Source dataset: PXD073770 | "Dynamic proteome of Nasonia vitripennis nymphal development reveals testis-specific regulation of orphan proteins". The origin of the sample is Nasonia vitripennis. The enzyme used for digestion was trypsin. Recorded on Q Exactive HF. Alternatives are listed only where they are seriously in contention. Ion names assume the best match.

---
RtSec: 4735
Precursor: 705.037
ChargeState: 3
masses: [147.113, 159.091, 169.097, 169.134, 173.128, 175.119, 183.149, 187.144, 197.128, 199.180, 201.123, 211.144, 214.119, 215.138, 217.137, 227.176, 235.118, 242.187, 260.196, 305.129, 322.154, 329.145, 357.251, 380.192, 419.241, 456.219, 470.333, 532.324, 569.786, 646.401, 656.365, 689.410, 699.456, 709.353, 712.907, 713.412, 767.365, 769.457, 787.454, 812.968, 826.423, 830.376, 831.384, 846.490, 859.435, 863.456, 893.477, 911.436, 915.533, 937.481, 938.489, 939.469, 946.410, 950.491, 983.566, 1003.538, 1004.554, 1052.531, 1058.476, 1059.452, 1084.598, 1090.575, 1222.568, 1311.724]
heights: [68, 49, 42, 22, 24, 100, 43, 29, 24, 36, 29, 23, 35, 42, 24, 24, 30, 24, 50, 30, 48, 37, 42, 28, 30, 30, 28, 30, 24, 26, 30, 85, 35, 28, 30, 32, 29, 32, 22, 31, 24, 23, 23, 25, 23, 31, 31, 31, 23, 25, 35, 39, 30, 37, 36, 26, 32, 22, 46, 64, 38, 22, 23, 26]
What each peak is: y1 = 147.113 | y3^2+ = 187.144 | b2 = 214.119 | y2-H2O = 242.187 | y2 = 260.196 | b3 = 329.145 | y12^2+ = 656.365 | y13^2+ = 712.907 | y13^2+ isotope = 713.412 | y14^2+ = 769.457 | y15^2+ = 812.968 | y8 = 846.490 | y17^2+ = 950.491 | y10 = 1084.598 | y12 = 1311.724
Candidate sequences:
  VNDC(cam)SLINLTHSTAVDILK	secure
PTMs: carbamidomethylation on C4
Chemical formula: C90H153N25O31S
Cleavages seen: 11 of 18
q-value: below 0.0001
Precursor neutral mass: 2112.089 Da
Residues the ladder does not order: V1-N2, N8-L9, T10-H11, S12-D16